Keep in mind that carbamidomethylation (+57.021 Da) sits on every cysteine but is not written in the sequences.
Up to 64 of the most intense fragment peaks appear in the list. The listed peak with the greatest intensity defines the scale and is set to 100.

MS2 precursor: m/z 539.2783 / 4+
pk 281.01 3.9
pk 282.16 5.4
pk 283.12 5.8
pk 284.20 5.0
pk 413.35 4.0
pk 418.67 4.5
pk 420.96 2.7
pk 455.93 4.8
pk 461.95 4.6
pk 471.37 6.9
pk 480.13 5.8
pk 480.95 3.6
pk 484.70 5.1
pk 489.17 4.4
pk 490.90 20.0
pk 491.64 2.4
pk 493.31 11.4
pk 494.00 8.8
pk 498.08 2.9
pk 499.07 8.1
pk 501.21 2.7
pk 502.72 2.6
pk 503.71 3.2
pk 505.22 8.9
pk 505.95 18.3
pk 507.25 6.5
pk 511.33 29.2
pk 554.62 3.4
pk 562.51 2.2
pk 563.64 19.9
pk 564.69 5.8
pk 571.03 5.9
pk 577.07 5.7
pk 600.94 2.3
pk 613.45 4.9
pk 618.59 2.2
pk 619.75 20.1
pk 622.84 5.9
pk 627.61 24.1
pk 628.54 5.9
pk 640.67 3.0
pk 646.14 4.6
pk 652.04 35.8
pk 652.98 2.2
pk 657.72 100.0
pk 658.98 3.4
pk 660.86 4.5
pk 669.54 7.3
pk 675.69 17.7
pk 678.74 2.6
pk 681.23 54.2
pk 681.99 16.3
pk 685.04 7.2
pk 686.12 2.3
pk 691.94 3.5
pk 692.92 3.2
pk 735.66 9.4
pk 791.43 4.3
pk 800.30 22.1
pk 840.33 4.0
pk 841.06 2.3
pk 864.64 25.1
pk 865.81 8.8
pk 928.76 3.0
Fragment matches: {"490.90": "y12^3+", "499.07": "y8^2+", "563.64": "y9^2+", "619.75": "y15^3+", "627.61": "y10^2+", "657.72": "b11^2+ or y16^3+", "681.23": "y17^3+", "691.94": "y11^2+", "735.66": "y12^2+", "800.30": "y13^2+", "840.33": "y7", "864.64": "y14^2+"}
Rank 1: LANKEESEKERPE[+14.0157]EQAPR (confidence 40%) or LANKEESEKERPEE[+14.0157]QAPR (confidence 40%) or LANKEESEKE[+14.0157]RPEEQAPR (confidence 5%) or other (confidence 15%)
The doubt is over which residue is modified.
Protein match: Ryanodine receptor 2 (Ryr2, E9Q401)

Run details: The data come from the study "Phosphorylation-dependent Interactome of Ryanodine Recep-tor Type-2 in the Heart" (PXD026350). Taxonomy: Mus musculus. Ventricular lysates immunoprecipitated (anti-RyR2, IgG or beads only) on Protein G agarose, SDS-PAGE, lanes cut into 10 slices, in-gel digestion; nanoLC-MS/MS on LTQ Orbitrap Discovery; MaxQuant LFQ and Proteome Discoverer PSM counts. Experimental condition: material: heart ventricle lysate. Digest: trypsin. For these measurements the instrument was LTQ Orbitrap Discovery and fragmentation was done by CID. The fragment scans are low resolution (about ±0.5 m/z).